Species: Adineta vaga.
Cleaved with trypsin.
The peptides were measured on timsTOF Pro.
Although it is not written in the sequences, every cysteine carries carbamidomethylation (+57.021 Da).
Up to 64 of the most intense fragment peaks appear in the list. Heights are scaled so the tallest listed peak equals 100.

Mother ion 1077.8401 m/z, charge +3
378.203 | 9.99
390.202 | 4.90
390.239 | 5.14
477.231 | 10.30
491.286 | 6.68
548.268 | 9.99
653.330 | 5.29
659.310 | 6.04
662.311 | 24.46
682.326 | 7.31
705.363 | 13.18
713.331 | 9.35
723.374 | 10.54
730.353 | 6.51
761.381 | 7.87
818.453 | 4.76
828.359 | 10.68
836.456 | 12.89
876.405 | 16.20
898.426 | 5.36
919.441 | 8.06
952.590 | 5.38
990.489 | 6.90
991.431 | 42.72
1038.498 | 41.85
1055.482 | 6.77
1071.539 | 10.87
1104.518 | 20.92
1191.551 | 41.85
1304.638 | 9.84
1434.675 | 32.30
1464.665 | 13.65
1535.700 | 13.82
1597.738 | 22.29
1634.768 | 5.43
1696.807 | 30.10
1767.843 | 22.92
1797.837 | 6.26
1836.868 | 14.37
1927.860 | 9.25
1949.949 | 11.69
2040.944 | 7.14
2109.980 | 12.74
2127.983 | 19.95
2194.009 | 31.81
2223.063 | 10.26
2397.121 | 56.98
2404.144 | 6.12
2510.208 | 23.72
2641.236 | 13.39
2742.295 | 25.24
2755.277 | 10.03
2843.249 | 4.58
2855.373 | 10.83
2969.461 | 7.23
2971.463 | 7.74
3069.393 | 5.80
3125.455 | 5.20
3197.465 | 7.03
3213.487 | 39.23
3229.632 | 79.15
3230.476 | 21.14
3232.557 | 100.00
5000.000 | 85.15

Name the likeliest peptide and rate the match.
YLIYCDPLPNNAYVACLSIDDVNASDAGK
Estimated probability: 99%

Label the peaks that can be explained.
991.431 is y10 | 1038.498 is b8 | 1191.551 is y12 | 1434.675 is b12 | 2194.009 is y21 | 1696.807 is b14 | 662.311 is y7 | 1767.843 is b15 | 1597.738 is b13 | 1104.518 is y11 | 2127.983 is b18 | 876.405 is y9 | 1535.700 is y15 | 1464.665 is y14 | 2109.980 is b18-H2O | 828.359 is b6 | 477.231 is y5 | 2223.063 is b19-H2O | 2755.277 is b24 | 548.268 is y6 | 1304.638 is y13 | 713.331 is b5 | 1927.860 is b16 | 761.381 is y8 | 2040.944 is b17 | 1797.837 is y17 | 2404.144 is y23 | 1634.768 is y16 | 390.239 is b3 | 390.202 is y4

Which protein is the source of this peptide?
non-specific serine/threonine protein kinase (EDS130_LOCUS7710, A0A813X2V2, Adineta ricciae), residues 169 to 197 (not unique: other genes encoding it, 2).